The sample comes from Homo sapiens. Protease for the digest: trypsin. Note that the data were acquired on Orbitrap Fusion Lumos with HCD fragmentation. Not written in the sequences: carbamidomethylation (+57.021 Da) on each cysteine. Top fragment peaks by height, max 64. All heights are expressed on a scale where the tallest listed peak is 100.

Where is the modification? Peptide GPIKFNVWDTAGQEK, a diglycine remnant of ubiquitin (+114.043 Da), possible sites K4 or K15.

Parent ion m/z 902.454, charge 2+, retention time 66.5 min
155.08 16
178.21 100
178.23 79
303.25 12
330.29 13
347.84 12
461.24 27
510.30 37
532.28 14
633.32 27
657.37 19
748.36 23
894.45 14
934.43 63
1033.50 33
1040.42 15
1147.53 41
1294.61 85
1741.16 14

b(4) at 510.30, y(8) at 934.43 and y(11) at 1294.61 can be explained by K4 but not by K15. The peptide is GPIK(+114.04)FNVWDTAGQEK; the site is K4.

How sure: firm
Ion assignments:
b(2)	155.08
y(4)	461.24
b(4)	510.30
y(5)	532.28
y(6)	633.32
b(5)	657.37
y(7)	748.36
y(8)	934.43
y(9)	1033.50
y(10)	1147.53
y(11)	1294.61